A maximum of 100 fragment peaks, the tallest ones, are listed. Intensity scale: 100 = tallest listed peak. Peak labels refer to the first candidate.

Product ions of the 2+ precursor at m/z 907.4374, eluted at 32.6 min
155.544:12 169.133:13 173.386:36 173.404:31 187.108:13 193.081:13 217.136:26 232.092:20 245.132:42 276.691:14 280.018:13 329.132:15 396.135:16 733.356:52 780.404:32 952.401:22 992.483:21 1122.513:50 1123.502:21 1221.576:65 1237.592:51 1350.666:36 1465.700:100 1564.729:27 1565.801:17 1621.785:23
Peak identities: 193.081 is y2+ | 245.132 is b2+ | 780.404 is b7+ | 992.483 is b9+ | 1237.592 is b12+ | 1350.666 is b13+ | 1465.700 is b14+ | 733.356 is b14++ | 1621.785 is b16+ | 232.092 is y3-H2O+ | 217.136 is a2+
Proposed peptides:
  LMVGLEHPDSGTIDVGSS (probable)
Modifications: none
Mass error: +2.1 ppm
Cleavages seen: 7 of 17
Protein match: Energy-dependent translational throttle protein EttA (ettA, A0A0D8FU70)
Protein positions: 381-398
Precursor neutral mass: 1812.860 Da

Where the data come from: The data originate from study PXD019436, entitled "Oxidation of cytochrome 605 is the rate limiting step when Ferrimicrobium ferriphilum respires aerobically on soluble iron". Species sampled: Ferrimicrobium acidiphilum DSM 19497. The sample was digested using trypsin. Setup: Orbitrap Fusion, HCD.